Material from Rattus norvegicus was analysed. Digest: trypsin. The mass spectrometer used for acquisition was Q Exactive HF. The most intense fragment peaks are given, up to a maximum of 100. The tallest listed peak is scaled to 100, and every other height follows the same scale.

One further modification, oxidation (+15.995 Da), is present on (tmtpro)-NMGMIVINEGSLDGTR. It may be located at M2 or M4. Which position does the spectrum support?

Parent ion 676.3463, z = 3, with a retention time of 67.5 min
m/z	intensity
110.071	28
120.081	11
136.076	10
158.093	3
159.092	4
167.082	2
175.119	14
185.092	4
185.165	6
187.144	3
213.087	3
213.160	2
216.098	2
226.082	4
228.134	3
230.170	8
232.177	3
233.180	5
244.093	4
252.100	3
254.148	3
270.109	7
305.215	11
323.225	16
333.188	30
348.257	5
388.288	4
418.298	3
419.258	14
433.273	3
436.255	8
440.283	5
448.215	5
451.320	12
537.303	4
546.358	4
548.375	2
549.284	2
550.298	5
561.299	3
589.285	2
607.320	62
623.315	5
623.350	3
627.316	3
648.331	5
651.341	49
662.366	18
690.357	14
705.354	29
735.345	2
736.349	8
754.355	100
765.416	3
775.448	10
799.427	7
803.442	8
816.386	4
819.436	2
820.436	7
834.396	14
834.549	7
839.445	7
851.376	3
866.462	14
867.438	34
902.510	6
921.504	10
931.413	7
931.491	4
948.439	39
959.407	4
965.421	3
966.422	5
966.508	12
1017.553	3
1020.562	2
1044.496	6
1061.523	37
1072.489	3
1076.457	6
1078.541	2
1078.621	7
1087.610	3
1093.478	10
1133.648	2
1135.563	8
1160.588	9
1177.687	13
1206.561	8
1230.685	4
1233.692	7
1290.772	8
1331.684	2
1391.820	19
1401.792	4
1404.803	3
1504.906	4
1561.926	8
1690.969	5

So it is M4: (tmtpro)-NMGM(ox)IVINEGSLDGTR. ion(s): b2 at 550.298 and b3 at 607.320 | fits: M4 | does not fit: M2.

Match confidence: 98%
Labelled peaks: 158.093 = y1-17, 175.119 = y1, 185.165 = IV-28 internal, 213.160 = IV internal, 216.098 = y4-17^2, 226.082 = NE-18 internal, 228.134 = IN internal, 244.093 = NE internal, 305.215 = intact tag, 333.188 = y3, 419.258 = b1, 448.215 = y4, 550.298 = b2, 561.299 = y5, 607.320 = b3, 648.331 = y6, 690.357 = b4-64, 705.354 = y7, 736.349 = b4-18, 754.355 = b4, 803.442 = b5-64, 816.386 = y8-18, 834.396 = y8, 839.445 = a5, 867.438 = b5, 902.510 = b6-64, 931.413 = y9-17, 948.439 = y9, 966.508 = b6, 1044.496 = y10-17, 1061.523 = y10, 1160.588 = y11